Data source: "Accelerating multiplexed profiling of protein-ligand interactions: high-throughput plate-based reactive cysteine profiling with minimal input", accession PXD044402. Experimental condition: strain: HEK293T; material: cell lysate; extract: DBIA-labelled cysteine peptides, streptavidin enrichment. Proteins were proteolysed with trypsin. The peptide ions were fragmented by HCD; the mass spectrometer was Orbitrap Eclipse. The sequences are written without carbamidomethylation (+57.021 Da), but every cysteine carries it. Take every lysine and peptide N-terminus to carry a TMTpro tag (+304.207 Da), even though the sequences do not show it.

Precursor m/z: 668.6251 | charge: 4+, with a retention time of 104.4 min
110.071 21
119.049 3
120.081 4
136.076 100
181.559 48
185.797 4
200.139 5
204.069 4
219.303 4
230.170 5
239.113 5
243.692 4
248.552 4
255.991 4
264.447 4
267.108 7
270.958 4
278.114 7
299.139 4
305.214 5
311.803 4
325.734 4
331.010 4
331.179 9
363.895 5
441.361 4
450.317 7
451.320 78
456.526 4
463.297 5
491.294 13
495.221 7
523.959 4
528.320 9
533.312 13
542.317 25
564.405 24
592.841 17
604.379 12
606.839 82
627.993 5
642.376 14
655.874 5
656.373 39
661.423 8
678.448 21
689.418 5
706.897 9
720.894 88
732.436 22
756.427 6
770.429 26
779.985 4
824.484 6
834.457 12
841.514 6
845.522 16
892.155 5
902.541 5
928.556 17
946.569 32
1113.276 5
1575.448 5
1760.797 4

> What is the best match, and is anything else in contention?
WLQLTHEVEVQYYNIK
Est. probability: 0.99
Competing matches: none

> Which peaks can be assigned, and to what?
immonium H 110.071 | immonium Y 136.076 | int(TH) 239.113 | int(HE) 267.108 | int(YN) 278.114 | intact tag 305.214 | y1 451.320 | a1 463.297 | b1 491.294 | int(HEVE) 495.221 | b6-H2O++ 533.312 | b6++ 542.317 | y2 564.405 | b2 604.379 | b7++ 606.839 | b8++ 656.373 | y3-NH3 661.423 | y3 678.448 | b9++ 720.894 | b3 732.436 | b10++ 770.429 | y4-NH3 824.484 | b11++ 834.457 | y4 841.514 | b4 845.522 | b5-H2O 928.556 | b5 946.569

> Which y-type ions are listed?
y1, y2, y3 and y4.

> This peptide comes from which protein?
Stromal interaction molecule 1 (STIM1, Q13586), residues 350 to 365 (other genes whose proteins hold it: 1).